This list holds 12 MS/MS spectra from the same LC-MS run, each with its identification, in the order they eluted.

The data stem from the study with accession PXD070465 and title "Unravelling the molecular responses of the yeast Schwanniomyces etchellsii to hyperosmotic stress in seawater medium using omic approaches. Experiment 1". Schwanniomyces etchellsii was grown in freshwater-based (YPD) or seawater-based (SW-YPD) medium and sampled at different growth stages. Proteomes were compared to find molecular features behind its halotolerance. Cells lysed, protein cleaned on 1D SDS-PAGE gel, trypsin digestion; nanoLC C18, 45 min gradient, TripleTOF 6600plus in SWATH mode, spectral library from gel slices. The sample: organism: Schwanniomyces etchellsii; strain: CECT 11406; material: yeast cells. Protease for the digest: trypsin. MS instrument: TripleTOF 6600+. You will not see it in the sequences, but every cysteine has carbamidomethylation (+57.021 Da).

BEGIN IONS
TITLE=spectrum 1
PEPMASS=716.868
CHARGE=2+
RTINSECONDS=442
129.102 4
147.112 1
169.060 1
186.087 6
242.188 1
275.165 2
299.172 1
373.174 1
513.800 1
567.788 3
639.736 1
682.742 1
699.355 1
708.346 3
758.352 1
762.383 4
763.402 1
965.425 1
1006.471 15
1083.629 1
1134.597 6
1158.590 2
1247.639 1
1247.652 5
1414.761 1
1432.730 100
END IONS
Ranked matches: {"GQLKDESETGLGAK": "90%"}
Mods: none
Chemical formula: C59H101N17O24
Observed mass: 1431.721 Da
Peak assignments:
| m/z | ion |
|---|---|
| 147.112 | y1 |
| 1006.471 | y10 |
| 567.788 | y11²⁺ |
| 1247.652 | y12 |
| 186.087 | b2 |
| 299.172 | b3 |
| 129.102 | y1-H2O |
| 169.060 | b2-NH3 |
| 1432.730 | prec |
| 373.174 | int KDE |

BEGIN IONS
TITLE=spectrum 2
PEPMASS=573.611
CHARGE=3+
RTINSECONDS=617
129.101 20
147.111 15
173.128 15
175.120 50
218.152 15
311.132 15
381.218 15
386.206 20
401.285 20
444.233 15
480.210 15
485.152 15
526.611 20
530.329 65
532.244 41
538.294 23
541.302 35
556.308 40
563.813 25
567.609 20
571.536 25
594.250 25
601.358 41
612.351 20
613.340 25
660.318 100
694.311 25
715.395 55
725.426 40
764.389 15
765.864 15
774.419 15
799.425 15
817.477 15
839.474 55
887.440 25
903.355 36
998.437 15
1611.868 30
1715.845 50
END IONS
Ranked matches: {"GKTNEEDETNAEILR": "90%"}
Mods: none
Chemical formula: C69H115N21O30
Observed mass: 1717.811 Da
Peak assignments:
| m/z | ion |
|---|---|
| 175.120 | y1 |
| 401.285 | y3 |
| 530.329 | y4 |
| 601.358 | y5 |
| 903.355 | b8 |
| 799.425 | y7-NH3 |
| 567.609 | prec-H2O³⁺ |

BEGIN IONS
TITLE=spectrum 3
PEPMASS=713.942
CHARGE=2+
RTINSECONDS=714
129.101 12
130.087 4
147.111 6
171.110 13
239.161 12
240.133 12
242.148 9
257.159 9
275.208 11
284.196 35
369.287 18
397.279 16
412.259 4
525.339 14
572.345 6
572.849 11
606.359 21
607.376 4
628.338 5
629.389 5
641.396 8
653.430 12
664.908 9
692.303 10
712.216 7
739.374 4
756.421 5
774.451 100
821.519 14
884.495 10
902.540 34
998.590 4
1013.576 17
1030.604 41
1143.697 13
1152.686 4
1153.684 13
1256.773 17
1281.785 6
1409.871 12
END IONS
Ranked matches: {"VALIQKPAPSFKK": "99%"}
Mods: none
Chemical formula: C68H115N17O16
Observed mass: 1425.869 Da
Peak assignments:
| m/z | ion |
|---|---|
| 147.111 | y1 |
| 275.208 | y2 |
| 606.359 | y5 |
| 774.451 | y7 |
| 902.540 | y8 |
| 1030.604 | y9 |
| 1143.697 | y10 |
| 572.345 | y10²⁺ |
| 1256.773 | y11 |
| 171.110 | b2 |
| 284.196 | b3 |
| 397.279 | b4 |
| 525.339 | b5 |
| 653.430 | b6 |
| 821.519 | b8 |
| 1152.686 | b11 |
| 129.101 | y1-H2O |
| 130.087 | y1-NH3 |
| 1013.576 | y9-NH3 |
| 369.287 | a4 |
| 242.148 | int IQ |
| 257.159 | int QK |

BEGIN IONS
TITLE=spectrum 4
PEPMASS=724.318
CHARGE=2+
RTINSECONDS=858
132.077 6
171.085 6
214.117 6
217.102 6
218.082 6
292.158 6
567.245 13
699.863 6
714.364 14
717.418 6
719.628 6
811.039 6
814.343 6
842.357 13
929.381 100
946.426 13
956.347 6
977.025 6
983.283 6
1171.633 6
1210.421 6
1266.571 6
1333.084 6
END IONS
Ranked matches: {"ASFNVSSSTTCMR": "90%"}
Mods: only the fixed ones
Chemical formula: C57H94N18O22S2
Observed mass: 1446.621 Da
Peak assignments:
| m/z | ion |
|---|---|
| 567.245 | y4 |
| 842.357 | y7 |
| 929.381 | y8 |
| 214.117 | int NV |

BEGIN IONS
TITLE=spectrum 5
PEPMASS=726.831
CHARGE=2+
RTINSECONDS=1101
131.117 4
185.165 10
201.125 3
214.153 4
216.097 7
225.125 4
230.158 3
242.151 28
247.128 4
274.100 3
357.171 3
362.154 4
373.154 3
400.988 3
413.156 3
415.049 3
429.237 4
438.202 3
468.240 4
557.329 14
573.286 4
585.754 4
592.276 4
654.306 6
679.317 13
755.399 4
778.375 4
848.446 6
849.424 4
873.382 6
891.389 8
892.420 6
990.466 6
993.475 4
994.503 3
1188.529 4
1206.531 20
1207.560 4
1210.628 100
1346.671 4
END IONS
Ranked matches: {"LVSDASTGCVTDLD": "90%"}
Mods: only the fixed ones
Chemical formula: C58H97N15O26S
Observed mass: 1451.647 Da
Peak assignments:
| m/z | ion |
|---|---|
| 247.128 | y2 |
| 362.154 | y3 |
| 573.286 | b6 |
| 891.389 | b9 |
| 990.466 | b10 |
| 1206.531 | b12 |
| 468.240 | b5-H2O |
| 873.382 | b9-H2O |
| 1188.529 | b12-H2O |
| 185.165 | a2 |
| 429.237 | int VTDL |

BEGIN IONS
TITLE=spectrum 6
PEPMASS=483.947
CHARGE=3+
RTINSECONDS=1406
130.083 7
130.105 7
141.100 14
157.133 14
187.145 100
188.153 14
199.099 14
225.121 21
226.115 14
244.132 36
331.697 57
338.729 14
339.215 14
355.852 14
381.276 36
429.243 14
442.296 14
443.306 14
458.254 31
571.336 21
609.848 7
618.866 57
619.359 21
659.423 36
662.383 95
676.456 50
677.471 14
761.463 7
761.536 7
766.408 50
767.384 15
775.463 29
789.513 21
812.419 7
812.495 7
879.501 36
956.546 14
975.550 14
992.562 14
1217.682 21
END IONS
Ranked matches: {"TIDKILSANVFTK": "90%"}
Mods: none
Chemical formula: C66H112N16O20
Observed mass: 1448.819 Da
Peak assignments:
| m/z | ion |
|---|---|
| 766.408 | y7 |
| 879.501 | y8 |
| 992.562 | y9 |
| 458.254 | b4 |
| 571.336 | b5 |
| 956.546 | b9 |
| 130.083 | y1-NH3 |
| 975.550 | y9-NH3 |
| 1217.682 | y11-H2O |
| 609.848 | y11-NH3²⁺ |
| 187.145 | a2 |
| 442.296 | int KILS |

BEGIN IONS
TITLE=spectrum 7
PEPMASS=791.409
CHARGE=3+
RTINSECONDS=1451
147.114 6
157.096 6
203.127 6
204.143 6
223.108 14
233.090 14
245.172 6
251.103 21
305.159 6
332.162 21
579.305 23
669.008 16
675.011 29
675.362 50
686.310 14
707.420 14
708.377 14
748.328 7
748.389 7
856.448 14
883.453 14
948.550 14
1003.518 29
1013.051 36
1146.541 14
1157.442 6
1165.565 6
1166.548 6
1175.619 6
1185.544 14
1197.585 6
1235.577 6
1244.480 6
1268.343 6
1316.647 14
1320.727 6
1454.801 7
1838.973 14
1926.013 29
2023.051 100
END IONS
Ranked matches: {"YSVPSQLSGDVYQAGIKPSTFK": "90%"}
Mods: none
Chemical formula: C108H166N26O34
Observed mass: 2371.205 Da
Peak assignments:
| m/z | ion |
|---|---|
| 147.114 | y1 |
| 579.305 | y5 |
| 707.420 | y6 |
| 948.550 | y9 |
| 1838.973 | y17 |
| 1926.013 | y18 |
| 2023.051 | y19 |
| 251.103 | b2 |
| 1320.727 | y12-H2O |
| 1003.518 | y19-NH3²⁺ |
| 233.090 | b2-H2O |
| 332.162 | b3-H2O |
| 223.108 | a2 |

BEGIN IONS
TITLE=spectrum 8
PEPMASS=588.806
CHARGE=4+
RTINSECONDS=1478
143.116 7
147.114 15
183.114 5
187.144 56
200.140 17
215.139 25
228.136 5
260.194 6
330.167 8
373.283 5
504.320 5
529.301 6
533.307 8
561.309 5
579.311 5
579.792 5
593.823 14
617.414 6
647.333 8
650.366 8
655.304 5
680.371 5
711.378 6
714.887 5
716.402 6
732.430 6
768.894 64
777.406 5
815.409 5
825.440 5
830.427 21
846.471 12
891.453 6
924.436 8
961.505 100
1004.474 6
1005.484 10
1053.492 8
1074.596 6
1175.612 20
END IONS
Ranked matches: {"NHLTITDEEIEAAAKEEAIVR": "90%"}
Mods: none
Chemical formula: C100H166N28O37
Observed mass: 2351.195 Da
Peak assignments:
| m/z | ion |
|---|---|
| 529.301 | y10²⁺ |
| 593.823 | y11²⁺ |
| 650.366 | y12²⁺ |
| 714.887 | y13²⁺ |
| 680.371 | b6 |
| 924.436 | b8 |
| 561.309 | b5-H2O |

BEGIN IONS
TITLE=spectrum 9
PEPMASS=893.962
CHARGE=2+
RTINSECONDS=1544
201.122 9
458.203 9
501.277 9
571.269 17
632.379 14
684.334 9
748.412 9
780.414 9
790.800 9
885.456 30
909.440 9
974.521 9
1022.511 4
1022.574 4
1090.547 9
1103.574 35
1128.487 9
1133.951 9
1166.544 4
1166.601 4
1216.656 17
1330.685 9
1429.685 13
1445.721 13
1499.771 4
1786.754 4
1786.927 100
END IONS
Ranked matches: {"IDLDNLENLDTDKLR": "90%"}
Mods: none
Chemical formula: C75H127N21O29
Observed mass: 1785.909 Da
Peak assignments:
| m/z | ion |
|---|---|
| 632.379 | y5 |
| 974.521 | y8 |
| 1103.574 | y9 |
| 1216.656 | y10 |
| 1330.685 | y11 |
| 1445.721 | y12 |
| 571.269 | b5 |
| 909.440 | b8-H2O |
| 1022.511 | b9-H2O |
| 201.122 | a2 |
| 885.456 | prec-NH3²⁺ |

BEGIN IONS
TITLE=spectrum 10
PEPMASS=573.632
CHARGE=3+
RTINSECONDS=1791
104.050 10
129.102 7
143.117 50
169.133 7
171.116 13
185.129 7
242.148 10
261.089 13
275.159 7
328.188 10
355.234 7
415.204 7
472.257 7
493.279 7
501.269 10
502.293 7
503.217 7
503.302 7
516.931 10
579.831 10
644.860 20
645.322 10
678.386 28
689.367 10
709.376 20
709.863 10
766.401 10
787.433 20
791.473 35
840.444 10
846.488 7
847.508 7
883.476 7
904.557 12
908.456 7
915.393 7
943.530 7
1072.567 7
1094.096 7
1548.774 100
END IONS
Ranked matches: {"GIMEMLEKEGVQVAGK": "90%"}
Mods: none
Chemical formula: C73H127N19O24S2
Observed mass: 1717.874 Da
Peak assignments:
| m/z | ion |
|---|---|
| 502.293 | y5 |
| 787.433 | y8 |
| 644.860 | y12²⁺ |
| 709.376 | y13²⁺ |
| 1548.774 | y14 |
| 516.931 | y14³⁺ |
| 129.102 | y1-H2O |
| 143.117 | a2 |
| 503.217 | int EMLE |

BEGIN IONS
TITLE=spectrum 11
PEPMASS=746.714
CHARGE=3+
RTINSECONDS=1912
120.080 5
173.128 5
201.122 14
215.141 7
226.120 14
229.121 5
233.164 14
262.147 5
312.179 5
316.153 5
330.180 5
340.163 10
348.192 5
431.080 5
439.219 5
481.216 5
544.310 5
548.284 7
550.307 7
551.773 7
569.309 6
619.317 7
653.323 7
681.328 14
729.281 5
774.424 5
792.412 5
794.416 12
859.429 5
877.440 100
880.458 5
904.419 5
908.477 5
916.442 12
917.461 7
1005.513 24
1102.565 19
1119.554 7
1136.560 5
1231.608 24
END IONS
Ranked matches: {"DIPQNPLMLNPQPEFIESR": "90%"}
Mods: none
Chemical formula: C99H156N26O31S
Observed mass: 2237.120 Da
Peak assignments:
| m/z | ion |
|---|---|
| 262.147 | y2 |
| 877.440 | y7 |
| 439.219 | y7²⁺ |
| 1005.513 | y8 |
| 1102.565 | y9 |
| 551.773 | y9²⁺ |
| 229.121 | b2 |
| 1136.560 | b10 |
| 859.429 | y7-H2O |
| 1119.554 | b10-NH3 |
| 201.122 | a2 |
| 569.309 | int PLMLN |
| 120.080 | F immonium |

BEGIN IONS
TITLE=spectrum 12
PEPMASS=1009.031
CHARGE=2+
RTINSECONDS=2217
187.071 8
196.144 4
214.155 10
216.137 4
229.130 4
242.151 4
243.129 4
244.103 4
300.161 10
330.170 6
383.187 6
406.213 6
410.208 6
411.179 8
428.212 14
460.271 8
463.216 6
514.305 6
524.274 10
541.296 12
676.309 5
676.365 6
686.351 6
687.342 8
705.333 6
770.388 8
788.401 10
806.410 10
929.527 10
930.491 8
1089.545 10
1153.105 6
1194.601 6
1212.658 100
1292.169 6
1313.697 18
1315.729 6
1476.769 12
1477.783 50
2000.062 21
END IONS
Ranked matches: {"QIGEIYTPWPSWVITAR": "90%"}
Mods: none
Chemical formula: C96H141N23O25
Observed mass: 2016.047 Da
Peak assignments:
| m/z | ion |
|---|---|
| 929.527 | y8 |
| 1212.658 | y10 |
| 1313.697 | y11 |
| 1476.769 | y12 |
| 242.151 | b2 |
| 428.212 | b4 |
| 541.296 | b5 |
| 229.130 | y2-NH3 |
| 410.208 | b4-H2O |
| 524.274 | b5-NH3 |
| 686.351 | b6-H2O |
| 687.342 | b6-NH3 |
| 214.155 | a2 |
| 187.071 | int GE |